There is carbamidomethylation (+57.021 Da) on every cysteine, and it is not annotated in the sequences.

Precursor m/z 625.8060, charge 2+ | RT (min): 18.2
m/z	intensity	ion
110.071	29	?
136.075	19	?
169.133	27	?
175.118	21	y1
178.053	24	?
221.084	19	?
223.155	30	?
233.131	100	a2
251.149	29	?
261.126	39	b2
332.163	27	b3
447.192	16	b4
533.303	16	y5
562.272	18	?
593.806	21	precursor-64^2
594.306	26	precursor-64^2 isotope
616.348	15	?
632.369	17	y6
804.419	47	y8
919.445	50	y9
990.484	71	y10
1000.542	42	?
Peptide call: M[Oxidation]IADGDVSSAIR
Estimated probability: 0.99
Monoisotopic mass: 1249.5973 Da
Explained intensity: 64%
Observed mass: 1249.597 Da
Stretches of unproven order: M1-I2, G5-D6, S8-I11

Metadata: Experimental condition: material: biological traces on historical clothing; extract: SDS-PAGE single band, trypsin digest. The protease here was trypsin. Instrument = Orbitrap Astral.